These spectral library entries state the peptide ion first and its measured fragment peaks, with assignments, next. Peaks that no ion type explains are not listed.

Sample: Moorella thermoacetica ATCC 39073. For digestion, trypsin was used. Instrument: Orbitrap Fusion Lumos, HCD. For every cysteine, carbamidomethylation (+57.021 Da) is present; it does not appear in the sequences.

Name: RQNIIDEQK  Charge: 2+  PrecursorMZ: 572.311
> 129.103[54] "y1-H2O"
> 129.113[5] "a1"
> 130.087[20] "y1-NH3"
> 147.113[37] "y1"
> 257.161[27] "y2-H2O"
> 258.145[35] "y2-NH3"
> 275.173[14] "y2"
> 341.219[4] "NII internal"
> 386.204[100] "y3-H2O"
> 404.214[7] "y3"
> 484.300[21] "a4"
> 502.218[8] "y4-NH3"
> 512.294[27] "b4"
> 519.242[20] "y4"
> 563.791[12] "parent-NH3²⁺"
> 597.381[30] "a5"
> 625.381[43] "b5"
> 632.319[6] "y5"
> 723.379[11] "b6-NH3"
> 740.406[74] "b6"
> 841.446[9] "y7-H2O"
> 869.450[57] "b7"
> 969.498[9] "y8-H2O"
> 997.513[17] "b8"
Estimated confidence: secure

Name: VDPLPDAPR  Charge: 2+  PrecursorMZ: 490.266
> 175.119[27] "y1"
> 187.108[11] "a2"
> 215.103[14] "b2"
> 255.144[5] "y2-NH3"
> 272.172[100] "y2"
> 278.149[7] "y5²⁺"
> 284.124[8] "PDA internal"
> 312.155[4] "b3"
> 326.173[4] "DPL internal"
> 343.209[10] "y3"
> 458.239[7] "y4"
> 538.266[5] "y5-NH3"
> 555.290[43] "y5"
> 619.315[11] "b6-H2O"
> 765.426[37] "y7"
> 863.433[3] "y8-NH3"
> 880.453[23] "y8"
Estimated confidence: secure

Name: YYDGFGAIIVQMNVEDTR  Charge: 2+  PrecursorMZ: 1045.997
> 120.081[9] "F immonium"
> 136.076[54] "Y immonium"
> 175.119[13] "y1"
> 177.102[4] "GF-CO internal"
> 199.181[6] "II-CO internal"
> 205.097[4] "GF internal"
> 213.160[4] "IV internal"
> 227.176[14] "II internal"
> 228.134[4] "VQ internal"
> 242.150[5] "GAI internal"
> 259.140[3] "y2-NH3"
> 262.119[7] "GFG internal"
> 276.167[100] "y2"
> 279.098[5] "YD internal"
> 299.139[29] "a2"
> 320.124[9] "DGF internal"
> 326.244[6] "IIV internal"
> 327.134[8] "b2"
> 333.156[10] "GFGA internal"
> 336.119[8] "YDG internal"
> 341.219[4] "IVQ internal"
> 377.145[5] "DGFG internal"
> 391.194[11] "y3"
> 442.160[9] "b3"
> 483.191[4] "YDGF internal"
> 499.183[5] "b4"
> 520.236[8] "y4"
> 716.316[4] "y6-NH3"
> 733.349[15] "y6"
> 746.312[4] "a7"
> 756.299[7] "b7-H2O"
> 774.307[6] "b7"
> 864.388[21] "y7"
> 869.384[4] "b8-H2O"
> 887.394[3] "b8"
> 974.434[5] "y8-H2O"
> 975.423[10] "y8-NH3"
> 992.448[37] "y8"
> 1091.516[69] "y9"
> 1187.580[5] "y10-NH3"
> 1204.601[80] "y10"
> 1317.685[44] "y11"
> 1388.721[16] "y12"
> 1445.743[44] "y13"
> 1592.826[6] "y14"
> 1649.832[8] "y15"
> 1764.860[7] "y16"
Estimated confidence: secure